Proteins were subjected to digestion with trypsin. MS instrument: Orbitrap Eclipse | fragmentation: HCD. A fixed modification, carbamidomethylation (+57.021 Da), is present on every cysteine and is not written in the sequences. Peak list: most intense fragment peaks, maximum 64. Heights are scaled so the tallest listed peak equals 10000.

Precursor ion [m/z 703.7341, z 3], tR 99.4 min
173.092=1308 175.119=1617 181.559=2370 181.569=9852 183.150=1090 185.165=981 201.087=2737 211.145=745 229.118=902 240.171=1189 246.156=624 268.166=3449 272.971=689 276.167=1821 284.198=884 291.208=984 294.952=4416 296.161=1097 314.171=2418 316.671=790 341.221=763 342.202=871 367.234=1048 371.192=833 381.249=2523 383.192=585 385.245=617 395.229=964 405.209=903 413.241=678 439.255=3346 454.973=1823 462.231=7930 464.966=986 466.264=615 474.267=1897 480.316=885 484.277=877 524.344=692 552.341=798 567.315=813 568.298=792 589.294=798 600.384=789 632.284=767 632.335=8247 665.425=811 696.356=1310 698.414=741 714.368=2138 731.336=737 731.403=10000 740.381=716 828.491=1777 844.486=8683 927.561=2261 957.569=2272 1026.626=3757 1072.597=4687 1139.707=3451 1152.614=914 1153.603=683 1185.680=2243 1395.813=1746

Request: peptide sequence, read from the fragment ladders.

Precursor record: m/z 703.7341 | charge 3+ | neutral mass 2108.180 Da.

From a start of water plus a proton (19.018), the y ions read from the C-terminal end:
y1 175.119: +156.101 = R
y2 276.167: +101.048 = T
y3 405.209: +129.042 = E
y4 462.231: +57.022 = G
y(n) 632.335: +170.104 = tentatively A + V, or G + L/I, order unknown
y(n) 731.403: +99.068 = V
y(n) 844.486: +113.083 = L/I
y(n) 957.569: +113.083 = L/I
y(n) 1072.597: +115.028 = D
y(n) 1185.680: +113.083 = L/I
y(n) 1395.813: +210.133 = tentatively L/I + P, order unknown
Between the last y ion and the whole peptide (MH+): 713.37 = unidentified residues

b series | from N-terminus | start H+ (1.007):
b2 201.087: +200.080 = tentatively A + E, order unknown
b3 314.171: +113.084 = L/I
b4 413.241: +99.070 = V
b5 484.277: +71.036 = A
b7 714.368: +230.091 = tentatively E + T, or M + V, order unknown
b(n) 1152.614: +438.246 = unidentified residues

Combined: <200.080>LVA<230.091><210.133>LDLLV<170.104>GETR. These steps give only the mass of each gap. Mass does not tell L from I, so L stands for either.

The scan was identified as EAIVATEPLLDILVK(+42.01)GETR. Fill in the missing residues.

200.080 = EA (calculated 200.080)
230.091 = TE (calculated 230.090)
210.133 = PL (calculated 210.137)
170.104 = K(+42.01) (calculated 170.106)
Its calculated mass is 2108.173 Da, and the precursor gives 2108.180.

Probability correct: 99%
Peak assignments:
173.092  a2
175.119  y1
183.150  internal PL-CO
201.087  b2
211.145  internal PL
229.118  internal LD
276.167  y2
284.198  internal AIV
296.161  b3-H2O
314.171  b3
316.671  y5++
342.202  internal LLD
385.245  a4
395.229  b4-H2O
405.209  y3
413.241  b4
439.255  internal PLLD
462.231  y4
466.264  b5-H2O
484.277  b5
552.341  internal PLLDI
567.315  b6-H2O
632.335  y5
665.425  internal PLLDIL
696.356  b7-H2O
698.414  y12++
714.368  b7
731.403  y6
844.486  y7
957.569  y8
1072.597  y9
1152.614  b11
1185.680  y10
1395.813  y12